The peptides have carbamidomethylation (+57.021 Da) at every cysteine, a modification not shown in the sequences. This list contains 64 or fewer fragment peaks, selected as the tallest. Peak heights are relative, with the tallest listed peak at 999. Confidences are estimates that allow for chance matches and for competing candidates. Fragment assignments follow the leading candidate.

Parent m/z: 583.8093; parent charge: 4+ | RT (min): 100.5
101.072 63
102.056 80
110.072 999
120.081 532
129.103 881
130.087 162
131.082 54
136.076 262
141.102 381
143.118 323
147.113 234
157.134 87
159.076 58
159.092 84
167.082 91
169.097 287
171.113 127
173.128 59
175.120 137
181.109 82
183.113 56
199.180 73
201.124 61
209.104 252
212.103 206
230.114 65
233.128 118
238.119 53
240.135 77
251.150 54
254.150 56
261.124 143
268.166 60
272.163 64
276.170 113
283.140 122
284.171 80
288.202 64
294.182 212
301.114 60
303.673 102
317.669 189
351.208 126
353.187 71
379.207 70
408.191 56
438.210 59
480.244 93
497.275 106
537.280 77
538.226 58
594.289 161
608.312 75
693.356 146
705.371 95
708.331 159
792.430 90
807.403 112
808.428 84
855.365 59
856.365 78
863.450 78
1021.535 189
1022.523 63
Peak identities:
- y1+, 147.113
- y2+, 294.182
- y4+, 480.244
- y5+, 594.289
- y6+, 693.356
- y7+, 792.430
- y8+, 863.450
- y10+, 1021.535
- b2+, 169.097
- b3+, 240.135
- b7+, 705.371
- b7++, 353.187
- y1-H2O+, 129.103
- y1-NH3+, 130.087
- y2-H2O+, 276.170
- a2+, 141.102
- int GT-CO, 131.082
- int AV-CO, 143.118
- int GT, 159.076
- int AV, 171.113
- int VT-CO, 173.128
- int HA-CO, 181.109
- int VT-H2O, 183.113
- int VT, 201.124
- int HA, 209.104
- int TQ-H2O, 212.103
- int TQ, 230.114
- int PY-CO, 233.128
- int AVT-H2O, 254.150
- int PY, 261.124
- int PAV, 268.166
- int AVT, 272.163
- int NGE, 301.114
- int PYF, 408.191
- int TQHA, 438.210
- int PAVTQ, 497.275
- immonium Q, 101.072
- immonium E, 102.056
- immonium H, 110.072
- immonium F, 120.081
- immonium Y, 136.076
Top hit: APAVTQHAPYFKGTAVVNGEFK
Posterior probability: 99%
Calculated monoisotopic mass: 2331.2012 Da; Intensity explained: 78%; Taxon: Homo sapiens; Measured neutral mass: 2331.208 Da; Order taken from the database: A1-P2, V4-H7, A8-K12, G13-T14, G19-E20

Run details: Sample source (organism): Homo sapiens. Recorded for this sample: material: peripheral blood mononuclear cells; treatment: untreated control; extract: cytoplasmic proteins; method: LC-MS/MS, Q Exactive. Acquired with HCD fragmentation.